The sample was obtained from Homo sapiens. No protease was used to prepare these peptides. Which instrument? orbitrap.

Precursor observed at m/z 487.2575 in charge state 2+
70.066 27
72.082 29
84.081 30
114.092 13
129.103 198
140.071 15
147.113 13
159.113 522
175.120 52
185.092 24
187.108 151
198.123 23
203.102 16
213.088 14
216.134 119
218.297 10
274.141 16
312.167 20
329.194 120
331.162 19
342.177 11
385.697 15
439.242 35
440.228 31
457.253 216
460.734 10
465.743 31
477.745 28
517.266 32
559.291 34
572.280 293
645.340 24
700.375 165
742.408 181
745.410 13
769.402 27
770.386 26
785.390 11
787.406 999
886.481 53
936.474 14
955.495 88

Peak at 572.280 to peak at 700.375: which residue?
A residue mass of 128.095, that of lysine (K), matches the observed gap of 128.095.

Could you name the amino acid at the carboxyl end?
Arginine (R)

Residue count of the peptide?
9 amino acid residues.

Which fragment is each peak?
y1 +R 175.120; y3 +PG 329.194; y4 +Q 457.253; y5 +D 572.280; y6 +K 700.375; y7 +S 787.406; y8 +V 886.481; b2 +SV 187.108; b3 +S 274.141; b5 +KD 517.266; y3-17 312.167; y4-18 439.242; y4-17 440.228; y6-17^2 342.177; y7-18 769.402; y7-17 770.386; y7-17^2 385.697; a2 159.113; internal SK-18 198.123; internal SK 216.134; internal SKD 331.162; imm P 70.066; imm V 72.082; imm K-17 84.081

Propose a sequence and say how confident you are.
SVSKDQPGR (confidence 0.99)

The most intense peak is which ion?
m/z 787.406 is labelled y7, which refers to the last 7 residues (SKDQPGR), charge 1+.

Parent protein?
Coiled-coil domain-containing protein 137 (CCDC137, Q6PK04), residues 215 to 223.